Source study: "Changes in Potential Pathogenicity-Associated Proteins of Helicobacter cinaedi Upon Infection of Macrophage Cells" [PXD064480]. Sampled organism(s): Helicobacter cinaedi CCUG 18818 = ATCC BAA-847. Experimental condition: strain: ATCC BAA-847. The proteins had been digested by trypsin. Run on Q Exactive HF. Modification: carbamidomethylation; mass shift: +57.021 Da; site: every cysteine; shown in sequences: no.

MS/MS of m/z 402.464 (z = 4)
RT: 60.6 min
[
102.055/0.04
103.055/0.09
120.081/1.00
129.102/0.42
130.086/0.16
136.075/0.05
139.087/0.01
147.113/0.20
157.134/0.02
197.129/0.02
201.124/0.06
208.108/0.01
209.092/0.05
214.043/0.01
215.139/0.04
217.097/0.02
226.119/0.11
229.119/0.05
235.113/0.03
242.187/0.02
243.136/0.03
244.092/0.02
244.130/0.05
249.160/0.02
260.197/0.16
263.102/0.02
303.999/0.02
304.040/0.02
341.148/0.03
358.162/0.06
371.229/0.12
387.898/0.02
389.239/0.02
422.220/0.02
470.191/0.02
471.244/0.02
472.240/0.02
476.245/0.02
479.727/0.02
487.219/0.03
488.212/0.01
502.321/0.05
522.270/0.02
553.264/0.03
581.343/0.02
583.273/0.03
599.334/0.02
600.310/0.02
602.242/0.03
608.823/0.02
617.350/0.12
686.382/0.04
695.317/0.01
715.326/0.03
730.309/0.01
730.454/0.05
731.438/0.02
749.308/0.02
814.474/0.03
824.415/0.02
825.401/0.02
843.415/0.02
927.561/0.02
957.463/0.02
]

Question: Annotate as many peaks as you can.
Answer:
147.113,y(1) +K
260.197,y(2) +I
389.239,y(3) +E
502.321,y(4) +L
617.350,y(5) +D
608.823,y(10)++
263.102,b(2) +FD
749.308,b(6)
553.264,b(9)++ +KID
129.102,y(1)-H2O
130.086,y(1)-NH3
242.187,y(2)-H2O
371.229,y(3)-H2O
599.334,y(5)-H2O
600.310,y(10)-NH3++
488.212,b(4)-NH3
201.124,int ID-CO
215.139,int LE-CO
229.119,int ID
243.136,int LE
244.092,int NE
244.130,int DK
358.162,int DLE
471.244,int IDLE
472.240,int DKID
102.055,imm. E
120.081,imm. F

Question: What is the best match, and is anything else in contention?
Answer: FDKNEDKIDLEIK
Confidence in the match: firm

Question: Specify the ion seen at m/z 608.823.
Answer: You are looking at y(10)++ at m/z 608.823, which corresponds to the last 10 residues (NEDKIDLEIK), charge 2+.

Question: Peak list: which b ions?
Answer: b2, b6 and b9.

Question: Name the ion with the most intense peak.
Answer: That's imm. F at m/z 120.081, in other words the immonium ion of phenylalanine.